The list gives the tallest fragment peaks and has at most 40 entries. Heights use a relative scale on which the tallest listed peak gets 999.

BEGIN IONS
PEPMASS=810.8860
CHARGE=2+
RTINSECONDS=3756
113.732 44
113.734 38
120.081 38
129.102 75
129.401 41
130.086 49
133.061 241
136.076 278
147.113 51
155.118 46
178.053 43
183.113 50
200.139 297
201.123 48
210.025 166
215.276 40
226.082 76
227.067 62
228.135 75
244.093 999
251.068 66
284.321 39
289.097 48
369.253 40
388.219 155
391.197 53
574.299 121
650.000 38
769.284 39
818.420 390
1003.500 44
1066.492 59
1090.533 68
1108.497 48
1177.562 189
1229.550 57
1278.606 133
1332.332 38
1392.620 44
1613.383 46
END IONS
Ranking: {"DQVTSSGQPFWSGPK": "firm"}
Chemical formula: C72H105N19O24 | Calculated mass: 1619.7580 Da | Matched intensity: 65% | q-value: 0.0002
Interpreted peaks:
147.113,y1
388.219,y4
574.299,y5
818.420,y7
1003.500,y9
1090.533,y10
1177.562,y11
1278.606,y12
244.093,b2
129.102,y1-H2O
130.086,y1-NH3
226.082,b2-H2O
227.067,b2-NH3
183.113,internal VT-H2O
200.139,internal QV-CO
201.123,internal VT
228.135,internal QV
120.081,imm(F)

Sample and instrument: Protein cleavage by trypsin. The peptides were measured on Q Exactive.